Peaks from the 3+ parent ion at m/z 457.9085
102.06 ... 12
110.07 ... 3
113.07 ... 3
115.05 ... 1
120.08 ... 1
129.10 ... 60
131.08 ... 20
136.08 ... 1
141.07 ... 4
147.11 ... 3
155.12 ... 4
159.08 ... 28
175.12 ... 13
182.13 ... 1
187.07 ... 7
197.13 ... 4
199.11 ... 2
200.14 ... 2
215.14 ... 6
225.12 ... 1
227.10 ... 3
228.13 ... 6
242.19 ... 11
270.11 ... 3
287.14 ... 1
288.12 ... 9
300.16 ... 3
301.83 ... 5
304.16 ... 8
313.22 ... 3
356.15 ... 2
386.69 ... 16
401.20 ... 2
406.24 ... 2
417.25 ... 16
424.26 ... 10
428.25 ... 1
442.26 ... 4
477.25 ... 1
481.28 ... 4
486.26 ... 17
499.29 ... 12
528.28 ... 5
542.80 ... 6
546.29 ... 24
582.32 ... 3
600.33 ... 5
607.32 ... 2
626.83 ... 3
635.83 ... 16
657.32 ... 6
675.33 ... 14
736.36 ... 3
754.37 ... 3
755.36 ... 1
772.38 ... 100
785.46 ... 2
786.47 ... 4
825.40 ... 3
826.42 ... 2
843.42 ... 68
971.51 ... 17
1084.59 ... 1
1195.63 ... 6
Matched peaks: [(175.12, "y1+"), (304.16, "y2+"), (417.25, "y3+"), (546.29, "y4+"), (675.33, "y5+"), (772.38, "y6+"), (386.69, "y6++"), (843.42, "y7+"), (971.51, "y8+"), (486.26, "y8++"), (1084.59, "y9+"), (542.80, "y9++"), (607.32, "y10++"), (635.83, "y11++"), (159.08, "b2+"), (288.12, "b3+"), (401.20, "b4+"), (600.33, "b6+"), (287.14, "y2-NH3+"), (528.28, "y4-H2O+"), (657.32, "y5-H2O+"), (754.37, "y6-H2O+"), (755.36, "y6-NH3+"), (477.25, "y8-H2O++"), (1195.63, "y10-H2O+"), (626.83, "y11-H2O++"), (141.07, "b2-H2O+"), (270.11, "b3-H2O+"), (582.32, "b6-H2O+"), (131.08, "a2+"), (187.07, "int. GE"), (199.11, "int. PE-CO"), (200.14, "int. KA"), (227.10, "int. PE"), (242.19, "int. IK"), (300.16, "int. GEI"), (313.22, "int. IKA"), (356.15, "int. PEE"), (428.25, "int. GEIK"), (442.26, "int. EIKA"), (102.06, "immonium E")]
Candidate sequences:
1. TGEIKAPEEIER: confident
Modified residues: none
Chemical formula: C58H98N16O22
Monoisotopic mass: 1370.7042 Da
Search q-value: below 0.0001
From protein: Transketolase-like pyrimidine-binding domain-containing protein (SMACR_04160, A0A8S8ZP83)
Location: 324-335
Order not fixed by the main ion series: none

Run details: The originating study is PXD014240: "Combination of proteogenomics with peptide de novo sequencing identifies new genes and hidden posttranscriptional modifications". The origin of the sample is Sordaria macrospora. Sample conditions: strain: R19027 (wild type); genotype: wild type; genome: PRJNA391581; material: mycelium; time: 7 days; medium: BMM liquid medium; method: trypsin digestion, pH 8. Digest: trypsin.